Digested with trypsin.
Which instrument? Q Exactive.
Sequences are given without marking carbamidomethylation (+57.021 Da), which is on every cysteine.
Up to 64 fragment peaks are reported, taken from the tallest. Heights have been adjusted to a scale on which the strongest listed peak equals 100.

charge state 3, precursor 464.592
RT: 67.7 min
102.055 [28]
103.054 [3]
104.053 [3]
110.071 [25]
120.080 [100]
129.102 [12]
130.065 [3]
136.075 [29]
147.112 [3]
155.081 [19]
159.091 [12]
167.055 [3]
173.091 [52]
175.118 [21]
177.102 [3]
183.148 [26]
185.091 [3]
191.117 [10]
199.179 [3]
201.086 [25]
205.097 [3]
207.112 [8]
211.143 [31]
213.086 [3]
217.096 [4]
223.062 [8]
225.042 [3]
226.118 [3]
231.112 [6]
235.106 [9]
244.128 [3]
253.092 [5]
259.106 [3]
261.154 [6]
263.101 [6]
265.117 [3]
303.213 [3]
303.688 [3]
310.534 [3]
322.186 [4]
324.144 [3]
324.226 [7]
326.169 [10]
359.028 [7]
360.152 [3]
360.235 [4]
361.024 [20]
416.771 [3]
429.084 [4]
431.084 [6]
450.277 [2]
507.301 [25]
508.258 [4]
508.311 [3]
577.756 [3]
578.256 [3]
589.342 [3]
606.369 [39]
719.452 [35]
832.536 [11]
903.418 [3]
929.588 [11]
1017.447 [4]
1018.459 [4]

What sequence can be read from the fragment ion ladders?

Precursor m/z = 464.592, charge = 3+, neutral mass = 1390.754 Da.

y series | from C-terminus | start H2O + H+ (19.018):
y1 175.118: +156.100 = R
y2 303.213: +128.095 = K
y3 450.277: +147.064 = F
y4 507.301: +57.024 = G
y5 606.369: +99.068 = V
y6 719.452: +113.083 = L/I
y7 832.536: +113.084 = L/I
y8 929.588: +97.052 = P
Last y ion to MH+: 462.17 = a stretch that the mass alone does not identify

These steps get as far as [462.17]PLLVGFKR, leaving the gaps open. L stands for leucine or isoleucine, which have the same mass.

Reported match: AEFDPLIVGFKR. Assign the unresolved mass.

462.17 Da is AEFD, whose residues add up to 462.175.
The whole peptide comes to 1390.761 Da, against 1390.754 measured.

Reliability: confident
Annotated peaks:
y1 175.118
y2 303.213
y3 450.277
y4 507.301
y5 606.369
y5++ 303.688
y6 719.452
y7 832.536
y7++ 416.771
y8 929.588
b2 201.086
y5-NH3 589.342
a2 173.091
internal GF-CO 177.102
internal PL-CO 183.148
internal DP-CO 185.091
internal GF 205.097
internal PL 211.143
internal DP 213.086
internal FD-CO 235.106
internal FD 263.101
internal PLI 324.226
internal DPL 326.169
internal FDP 360.152
imm(E) 102.055
imm(F) 120.080